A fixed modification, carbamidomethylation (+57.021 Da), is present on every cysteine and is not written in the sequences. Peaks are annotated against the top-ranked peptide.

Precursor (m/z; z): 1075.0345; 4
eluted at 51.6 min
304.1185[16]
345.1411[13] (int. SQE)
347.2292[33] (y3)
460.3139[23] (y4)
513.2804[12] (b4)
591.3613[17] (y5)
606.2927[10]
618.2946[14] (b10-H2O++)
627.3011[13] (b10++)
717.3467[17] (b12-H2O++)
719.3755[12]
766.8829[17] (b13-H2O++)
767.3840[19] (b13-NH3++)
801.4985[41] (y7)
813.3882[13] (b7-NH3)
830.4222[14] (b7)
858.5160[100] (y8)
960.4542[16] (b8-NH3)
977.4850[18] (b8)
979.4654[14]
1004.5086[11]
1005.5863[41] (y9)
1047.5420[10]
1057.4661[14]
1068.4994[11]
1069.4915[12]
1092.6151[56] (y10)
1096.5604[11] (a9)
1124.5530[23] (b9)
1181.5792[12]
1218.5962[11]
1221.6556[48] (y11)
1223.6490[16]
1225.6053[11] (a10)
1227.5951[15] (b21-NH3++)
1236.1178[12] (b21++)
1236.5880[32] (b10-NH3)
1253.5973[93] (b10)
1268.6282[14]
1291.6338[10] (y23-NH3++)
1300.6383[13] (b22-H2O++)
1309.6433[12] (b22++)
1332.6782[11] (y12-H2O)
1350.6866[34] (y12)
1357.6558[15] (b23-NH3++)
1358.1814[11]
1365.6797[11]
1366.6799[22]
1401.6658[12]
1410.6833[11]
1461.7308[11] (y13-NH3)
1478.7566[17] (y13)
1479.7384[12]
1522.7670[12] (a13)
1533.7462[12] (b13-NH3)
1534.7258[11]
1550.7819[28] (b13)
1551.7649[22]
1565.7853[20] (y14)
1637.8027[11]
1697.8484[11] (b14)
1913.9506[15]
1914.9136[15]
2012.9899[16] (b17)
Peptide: QLDRPGYFFEPTVFTDVKDNTFLSQEESFGPIMIISK isolated at M+1 [about even]; alternatively QLDRPGYFFEPTVFTDVKDN[+0.9840]TFLSQEESFGPIMIISK [less likely]
Observed mass: 4296.109 Da (M+1 peak)

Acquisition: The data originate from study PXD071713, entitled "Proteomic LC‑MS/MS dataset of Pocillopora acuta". The sample was taken from Pocillopora acuta. Enzyme: trypsin. Fragment spectra were generated by HCD and measured on Q Exactive HF.